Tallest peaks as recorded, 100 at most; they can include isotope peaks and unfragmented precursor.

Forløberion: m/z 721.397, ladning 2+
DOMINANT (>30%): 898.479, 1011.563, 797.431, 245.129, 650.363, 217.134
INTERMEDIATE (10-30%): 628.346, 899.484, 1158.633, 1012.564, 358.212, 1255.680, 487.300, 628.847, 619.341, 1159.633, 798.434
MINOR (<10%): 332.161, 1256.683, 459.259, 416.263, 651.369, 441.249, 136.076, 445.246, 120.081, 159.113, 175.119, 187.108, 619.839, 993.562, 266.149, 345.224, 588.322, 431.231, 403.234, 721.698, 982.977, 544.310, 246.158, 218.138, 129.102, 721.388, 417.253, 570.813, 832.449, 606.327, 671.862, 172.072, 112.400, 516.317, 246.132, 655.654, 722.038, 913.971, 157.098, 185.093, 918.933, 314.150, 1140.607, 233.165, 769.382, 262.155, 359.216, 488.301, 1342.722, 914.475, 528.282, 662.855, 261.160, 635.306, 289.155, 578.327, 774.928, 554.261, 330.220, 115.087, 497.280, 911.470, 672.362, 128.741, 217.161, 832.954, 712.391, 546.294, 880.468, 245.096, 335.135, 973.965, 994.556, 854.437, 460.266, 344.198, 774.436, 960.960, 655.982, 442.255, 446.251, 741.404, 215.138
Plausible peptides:
1. VSPFLTFYAAVAR, probability 99%
Modifications: none; Molecular formula: C70H104N16O17; Theoretical neutral mass: 1440.7765 Da; Intensity explained: 89%; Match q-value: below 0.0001; Protein: Amidohydrolase 3 (Celly_2288, F0RGB7); Location: 445-457; Species: Cellulophaga lytica; Measured neutral mass: 1440.779 Da
Fragment annotation: 120.08 [immonium F], 136.08 [immonium Y], 157.10 [int(SP-CO)], 159.11 [a2], 175.12 [y1], 185.09 [int(SP)], 187.11 [b2], 215.14 [int(LT)], 217.13 [int(PF-CO)], 218.14 [int(PF-CO) M+1], 233.17 [int(FL-CO)], 245.13 [int(PF)], 246.13 [int(PF) M+1], 246.16 [y2], 261.16 [int(FL)], 266.15 [b3-H2O], 314.15 [int(SPF-H2O)], 332.16 [int(SPF)], 345.22 [y3], 358.21 [int(PFL)], 359.22 [int(PFL) M+1], 403.23 [a4], 416.26 [y4], 431.23 [b4], 445.25 [int(SPFL)], 446.25 [int(SPFL) M+1], 459.26 [int(PFLT)], 460.27 [int(PFLT) M+1], 487.30 [y5], 488.30 [y5 M+1], 497.28 [y9-H2O++], 516.32 [a5], 544.31 [b5], 570.81 [y10-H2O++], 606.33 [int(PFLTF)], 619.34 [y11-H2O++], 619.84 [y11-H2O++ M+1], 628.35 [y11++], 628.85 [y11++ M+1], 650.36 [y6], 651.37 [y6 M+1], 662.86 [y12-H2O++], 671.86 [y12++], 672.36 [y12++ M+1], 712.39 [parent-H2O++], 797.43 [y7], 798.43 [y7 M+1], 880.47 [y8-H2O], 898.48 [y8], 899.48 [y8 M+1], 993.56 [y9-H2O], 1011.56 [y9], 1012.56 [y9 M+1], 1158.63 [y10], 1159.63 [y10 M+1], 1255.68 [y11], 1256.68 [y11 M+1], 1342.72 [y12]

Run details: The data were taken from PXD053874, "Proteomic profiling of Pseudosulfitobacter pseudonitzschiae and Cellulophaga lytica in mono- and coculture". Organisms in this study: Cellulophaga lytica and Pseudosulfitobacter pseudonitzschiae. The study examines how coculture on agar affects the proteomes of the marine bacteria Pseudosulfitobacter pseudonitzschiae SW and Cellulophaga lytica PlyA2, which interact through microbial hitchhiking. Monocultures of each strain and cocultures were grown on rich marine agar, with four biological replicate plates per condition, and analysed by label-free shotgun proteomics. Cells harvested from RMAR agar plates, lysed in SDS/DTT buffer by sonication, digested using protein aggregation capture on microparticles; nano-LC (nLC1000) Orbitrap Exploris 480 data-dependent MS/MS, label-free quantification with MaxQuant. Sample conditions: material: cells from agar colonies; medium: RMAR agar (1.2% agar). Proteins were proteolysed with trypsin. Mass spectrometer: Orbitrap Exploris 480. Fragmentation method: HCD.